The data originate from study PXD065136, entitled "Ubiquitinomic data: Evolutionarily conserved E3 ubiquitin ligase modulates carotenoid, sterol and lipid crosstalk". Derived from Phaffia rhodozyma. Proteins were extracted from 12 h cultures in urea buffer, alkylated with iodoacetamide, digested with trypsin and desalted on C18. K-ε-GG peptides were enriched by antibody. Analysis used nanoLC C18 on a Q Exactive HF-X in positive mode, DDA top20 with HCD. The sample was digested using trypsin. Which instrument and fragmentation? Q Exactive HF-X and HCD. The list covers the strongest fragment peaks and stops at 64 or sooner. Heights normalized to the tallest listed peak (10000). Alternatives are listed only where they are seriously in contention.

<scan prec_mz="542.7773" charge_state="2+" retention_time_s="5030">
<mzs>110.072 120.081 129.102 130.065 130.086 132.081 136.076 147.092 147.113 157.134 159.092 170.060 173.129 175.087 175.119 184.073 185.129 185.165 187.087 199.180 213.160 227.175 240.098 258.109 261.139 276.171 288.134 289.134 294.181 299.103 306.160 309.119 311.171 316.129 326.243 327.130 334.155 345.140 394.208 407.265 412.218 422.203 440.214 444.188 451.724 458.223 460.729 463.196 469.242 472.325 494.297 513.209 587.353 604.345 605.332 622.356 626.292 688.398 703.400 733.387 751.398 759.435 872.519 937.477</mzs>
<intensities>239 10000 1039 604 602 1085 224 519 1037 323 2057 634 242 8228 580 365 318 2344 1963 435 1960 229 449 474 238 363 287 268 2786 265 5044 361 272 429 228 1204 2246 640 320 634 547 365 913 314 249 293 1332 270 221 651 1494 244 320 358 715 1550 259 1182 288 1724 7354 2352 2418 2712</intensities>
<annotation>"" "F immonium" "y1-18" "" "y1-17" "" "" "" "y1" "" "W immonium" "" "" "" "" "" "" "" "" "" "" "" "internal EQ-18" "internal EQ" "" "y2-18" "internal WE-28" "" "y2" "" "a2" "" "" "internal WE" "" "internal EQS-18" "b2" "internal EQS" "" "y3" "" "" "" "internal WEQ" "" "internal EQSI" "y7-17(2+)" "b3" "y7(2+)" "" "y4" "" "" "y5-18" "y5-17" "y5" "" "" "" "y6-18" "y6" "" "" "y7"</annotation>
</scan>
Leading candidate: FWEQSIFK 0.99
Chemical formula: C54H73N11O13
Calculated mass: 1083.5389 Da
Precursor mass error: +1.0 ppm
Matched intensity: 60%
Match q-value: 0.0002
Measured neutral mass: 1083.540 Da
Residues whose order the peaks leave open: none
Likely co-fragmented peptide: VLIATDLLAR [z=2] - 175.12 y1, 213.16 b2, 326.24 b3, 472.33 y4, 587.35 y5, 688.40 y6, 759.44 y7, 872.52 y8